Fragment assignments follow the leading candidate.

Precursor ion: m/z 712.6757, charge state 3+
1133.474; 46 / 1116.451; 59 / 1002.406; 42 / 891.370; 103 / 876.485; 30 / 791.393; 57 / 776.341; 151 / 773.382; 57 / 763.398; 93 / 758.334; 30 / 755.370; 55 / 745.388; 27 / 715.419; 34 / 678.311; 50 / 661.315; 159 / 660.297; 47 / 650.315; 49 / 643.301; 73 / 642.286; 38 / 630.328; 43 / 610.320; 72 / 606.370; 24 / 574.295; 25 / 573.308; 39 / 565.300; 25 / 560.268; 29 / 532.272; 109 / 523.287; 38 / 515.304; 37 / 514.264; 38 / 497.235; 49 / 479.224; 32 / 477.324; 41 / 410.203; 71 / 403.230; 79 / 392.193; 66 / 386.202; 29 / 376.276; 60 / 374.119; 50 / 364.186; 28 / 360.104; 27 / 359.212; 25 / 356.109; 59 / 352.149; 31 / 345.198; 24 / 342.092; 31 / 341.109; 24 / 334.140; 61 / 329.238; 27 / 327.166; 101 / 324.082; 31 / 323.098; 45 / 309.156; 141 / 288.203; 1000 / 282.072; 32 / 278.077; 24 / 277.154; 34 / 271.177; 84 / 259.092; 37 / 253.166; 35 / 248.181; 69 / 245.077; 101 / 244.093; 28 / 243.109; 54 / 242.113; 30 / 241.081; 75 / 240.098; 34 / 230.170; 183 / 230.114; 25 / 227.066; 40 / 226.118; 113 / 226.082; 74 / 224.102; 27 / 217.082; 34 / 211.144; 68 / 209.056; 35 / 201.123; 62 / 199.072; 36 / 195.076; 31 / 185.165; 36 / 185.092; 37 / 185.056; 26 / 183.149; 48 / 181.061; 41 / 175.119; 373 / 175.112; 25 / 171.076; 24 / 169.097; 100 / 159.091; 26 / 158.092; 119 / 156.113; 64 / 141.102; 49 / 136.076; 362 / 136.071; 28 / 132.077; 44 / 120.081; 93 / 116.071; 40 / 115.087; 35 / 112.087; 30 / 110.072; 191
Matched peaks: {"112.087": "imm. R-NH3", "136.076": "imm. Y", "141.102": "internal-PA-CO", "158.092": "y1-NH3+", "169.097": "internal-PA", "175.119": "y1+", "183.149": "a2+", "211.144": "b2+", "217.082": "internal-DE-CO", "226.118": "internal-PAG", "227.066": "internal-DE-H2O", "230.114": "internal-AGT", "241.081": "internal-EE-H2O", "243.109": "internal-NQ", "244.093": "internal-QD", "245.077": "internal-DE", "259.092": "internal-EE", "271.177": "y2-NH3+", "277.154": "internal-YL", "288.203": "y2+", "327.166": "internal-PAGT", "334.140": "internal-TSY-H2O", "342.092": "internal-DDE-H2O", "352.149": "internal-TSY", "356.109": "internal-DEE-H2O", "360.104": "internal-DDE", "364.186": "internal-SYL", "374.119": "internal-DEE", "386.202": "y3-NH3+", "403.230": "y3+", "514.264": "y4-H2O+", "523.287": "b6-H2O+", "532.272": "y4+", "610.320": "b7-H2O+", "643.301": "y5-H2O+", "661.315": "y5+", "758.334": "y6-H2O+", "763.398": "a8+", "773.382": "b8-H2O+", "776.341": "y6+", "791.393": "b8+", "891.370": "y7+", "1002.406": "y8-NH3+", "1116.451": "y9-NH3+", "1133.474": "y9+"}
Sequence: IPAGTTSYLVNQDDEEDLR
Conf.: 50%
Next best: LPAGTTSYLVNQDDEEDLR 50%
Mass alone cannot separate the I and L versions.

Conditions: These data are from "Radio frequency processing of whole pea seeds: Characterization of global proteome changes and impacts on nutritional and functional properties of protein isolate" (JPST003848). Sample: Lathyrus oleraceus subsp. oleraceus. Conditions of this sample: material: seed protein isolate. The protease used was trypsin. Fragmentation by HCD; spectra measured on Q Exactive.